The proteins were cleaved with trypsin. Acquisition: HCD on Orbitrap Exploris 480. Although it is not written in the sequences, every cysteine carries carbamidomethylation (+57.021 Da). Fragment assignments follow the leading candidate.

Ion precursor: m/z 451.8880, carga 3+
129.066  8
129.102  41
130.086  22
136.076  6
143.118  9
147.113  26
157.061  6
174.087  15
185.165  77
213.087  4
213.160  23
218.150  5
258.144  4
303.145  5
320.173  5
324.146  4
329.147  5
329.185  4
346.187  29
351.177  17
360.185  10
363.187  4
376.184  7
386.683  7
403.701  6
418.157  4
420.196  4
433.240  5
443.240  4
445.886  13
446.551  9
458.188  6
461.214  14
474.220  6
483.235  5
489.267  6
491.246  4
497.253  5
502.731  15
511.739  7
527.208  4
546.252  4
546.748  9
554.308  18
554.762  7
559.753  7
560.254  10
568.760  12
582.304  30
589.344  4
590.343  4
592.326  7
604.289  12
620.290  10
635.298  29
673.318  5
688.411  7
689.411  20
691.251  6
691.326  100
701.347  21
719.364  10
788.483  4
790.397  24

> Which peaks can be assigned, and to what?
y1-H2O = 129.102; y1-NH3 = 130.086; Imm-Y = 136.076; y1 = 147.113; y2 = 218.150; b2-NH3 = 303.145; b2 = 320.173; b5-H2O²⁺ = 351.177; b5²⁺ = 360.185; y7²⁺ = 386.683; b6²⁺ = 403.701; internal-SDTN = 418.157; y4 = 433.240; precursor-H2O³⁺ = 445.886; b7²⁺ = 461.214; b3 = 483.235; b8-H2O²⁺ = 502.731; b8²⁺ = 511.739; a4 = 554.308; b9-H2O²⁺ = 559.753; b9-H2O²⁺ isotope = 560.254; b9²⁺ = 568.760; b4 = 582.304; y6 = 635.298; b5-H2O = 701.347; b5 = 719.364

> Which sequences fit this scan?
YRYVHSDTNAK
How sure: confident, 99%

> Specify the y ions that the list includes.
y1, y2, y4, y6 and y7.